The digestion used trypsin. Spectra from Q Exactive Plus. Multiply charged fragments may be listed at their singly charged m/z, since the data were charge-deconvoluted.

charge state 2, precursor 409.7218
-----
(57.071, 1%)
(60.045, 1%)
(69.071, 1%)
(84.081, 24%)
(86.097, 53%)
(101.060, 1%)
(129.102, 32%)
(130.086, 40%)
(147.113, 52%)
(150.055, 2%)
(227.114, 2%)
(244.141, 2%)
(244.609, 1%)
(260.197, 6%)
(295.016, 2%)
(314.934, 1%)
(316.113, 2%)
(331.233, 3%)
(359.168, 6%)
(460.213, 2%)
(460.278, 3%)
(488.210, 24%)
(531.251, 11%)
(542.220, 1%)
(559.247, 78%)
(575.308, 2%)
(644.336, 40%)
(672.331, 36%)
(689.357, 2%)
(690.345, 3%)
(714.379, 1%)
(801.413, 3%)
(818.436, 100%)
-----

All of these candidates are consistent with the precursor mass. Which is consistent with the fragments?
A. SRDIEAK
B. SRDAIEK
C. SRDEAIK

Result: C, SRDEAIK.

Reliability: very high
Assignments:
* 60.045 = a1
* 84.081 = Imm-K-NH3
* 86.097 = Imm-L/I
* 129.102 = y1-H2O
* 130.086 = y1-NH3
* 147.113 = y1
* 227.114 = b2-NH3
* 244.141 = b2
* 244.609 = b4++
* 260.197 = y2
* 316.113 = DEA internal
* 331.233 = y3
* 359.168 = b3
* 460.213 = a4
* 460.278 = y4
* 488.210 = b4
* 531.251 = a5
* 542.220 = b5-NH3
* 559.247 = b5
* 575.308 = y5
* 644.336 = a6
* 672.331 = b6
* 714.379 = y6-NH3
* 818.436 = prec